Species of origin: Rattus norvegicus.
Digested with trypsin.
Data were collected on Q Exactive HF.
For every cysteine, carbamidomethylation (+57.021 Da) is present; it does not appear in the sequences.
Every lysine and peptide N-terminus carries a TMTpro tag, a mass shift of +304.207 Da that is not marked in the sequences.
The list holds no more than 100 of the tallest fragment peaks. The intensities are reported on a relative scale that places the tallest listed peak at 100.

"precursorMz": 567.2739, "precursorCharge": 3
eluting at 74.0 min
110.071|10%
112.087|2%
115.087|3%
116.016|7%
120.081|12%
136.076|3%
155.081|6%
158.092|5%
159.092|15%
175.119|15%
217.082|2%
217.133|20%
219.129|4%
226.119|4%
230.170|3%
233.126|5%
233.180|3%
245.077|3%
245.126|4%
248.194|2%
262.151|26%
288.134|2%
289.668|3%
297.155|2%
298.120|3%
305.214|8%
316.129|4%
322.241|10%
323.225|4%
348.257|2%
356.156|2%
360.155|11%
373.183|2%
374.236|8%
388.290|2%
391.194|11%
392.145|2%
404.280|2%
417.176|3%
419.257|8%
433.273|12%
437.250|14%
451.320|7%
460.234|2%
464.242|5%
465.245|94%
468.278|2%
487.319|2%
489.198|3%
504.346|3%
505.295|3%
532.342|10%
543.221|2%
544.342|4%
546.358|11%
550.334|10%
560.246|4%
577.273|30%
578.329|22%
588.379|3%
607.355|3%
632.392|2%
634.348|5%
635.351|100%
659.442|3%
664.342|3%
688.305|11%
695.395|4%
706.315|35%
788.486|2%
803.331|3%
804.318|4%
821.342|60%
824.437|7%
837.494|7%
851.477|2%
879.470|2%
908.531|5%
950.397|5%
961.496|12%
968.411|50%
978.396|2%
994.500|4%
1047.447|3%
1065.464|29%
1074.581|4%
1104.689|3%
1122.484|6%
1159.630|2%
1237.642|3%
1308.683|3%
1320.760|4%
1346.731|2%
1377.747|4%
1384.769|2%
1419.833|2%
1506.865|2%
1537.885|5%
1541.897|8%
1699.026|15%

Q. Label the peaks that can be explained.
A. 635.351 b3 | 465.245 b1 | 821.342 y6 | 968.411 y7 | 706.315 y5 | 577.273 y4 | 1065.464 y8 | 262.151 y2 | 578.329 b2 | 159.092 W immonium | 175.119 y1 | 437.250 a1 | 120.081 F immonium | 391.194 y3 | 688.305 y5-H2O | 360.155 internal-PFD | 550.334 a2 | 305.214 intact tag | 1122.484 y9 | 155.081 internal-GP | 950.397 y7-H2O | 158.092 y1-NH3 | 560.246 y4-NH3 | 245.126 y2-NH3 | 804.318 y6-NH3 | 994.500 b6 | 316.129 internal-EW | 1047.447 y8-H2O | 417.176 internal-GPFD | 607.355 a3 | 803.331 y6-H2O | 298.120 internal-EW-H2O | 489.198 internal-PFDE | 245.077 internal-DE | 392.145 internal-FDE | 288.134 internal-EW-CO | 217.082 internal-ES | 851.477 a5 | 373.183 y3-H2O | 879.470 b5 | 112.087 R-NH3 immonium

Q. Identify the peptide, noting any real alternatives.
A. CLGPFDEWESR [0.99]

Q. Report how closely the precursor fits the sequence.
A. The deviation from the calculated m/z of 567.2738 is +0.1 ppm.